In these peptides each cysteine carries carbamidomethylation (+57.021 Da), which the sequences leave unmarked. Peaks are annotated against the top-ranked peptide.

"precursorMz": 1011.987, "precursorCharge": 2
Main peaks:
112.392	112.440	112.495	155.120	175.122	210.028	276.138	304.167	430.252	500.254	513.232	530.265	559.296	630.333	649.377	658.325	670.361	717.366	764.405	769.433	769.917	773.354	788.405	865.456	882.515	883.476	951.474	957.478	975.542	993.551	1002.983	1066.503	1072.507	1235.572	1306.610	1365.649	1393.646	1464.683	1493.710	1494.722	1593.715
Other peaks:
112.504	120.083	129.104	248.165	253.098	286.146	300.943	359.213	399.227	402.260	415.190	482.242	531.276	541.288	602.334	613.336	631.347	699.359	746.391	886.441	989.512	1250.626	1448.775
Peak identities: 175.122 y_1, 304.167 y_2, 530.265 y_4, 658.325 y_6, 773.354 y_7, 886.441 y_8, 957.478 y_9, 1072.507 y_10, 1235.572 y_11, 1306.610 y_12, 1393.646 y_13, 1464.683 y_14, 1593.715 y_15, 155.120 b_1, 359.213 b_3, 430.252 b_4, 559.296 b_5, 630.333 b_6, 717.366 b_7, 788.405 b_8, 951.474 b_9, 1066.503 b_10, 1250.626 b_12, 1365.649 b_13, 1493.710 b_15, 541.288 b_5-H2O, 699.359 b_7-H2O, 1002.983 precursor-H2O^2+, 276.138 int(GFA), 286.146 int(IDG), 415.190 int(DAID), 120.083 F immonium, 1494.722 b_15 13C
Rank 1: (+26)-KGFAEASAYDAIDGAPEER (80%)

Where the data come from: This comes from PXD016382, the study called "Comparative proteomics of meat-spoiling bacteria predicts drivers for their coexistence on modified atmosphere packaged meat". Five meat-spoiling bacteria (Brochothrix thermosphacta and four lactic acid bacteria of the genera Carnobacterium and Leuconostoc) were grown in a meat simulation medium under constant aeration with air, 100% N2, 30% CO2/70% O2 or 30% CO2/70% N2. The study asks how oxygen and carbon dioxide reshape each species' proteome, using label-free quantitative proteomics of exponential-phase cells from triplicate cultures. Sample conditions: material: bacterial cells; medium: meat simulation medium; time: exponential growth phase. The peptides result from digestion with trypsin. Acquired on Q Exactive HF-X with HCD.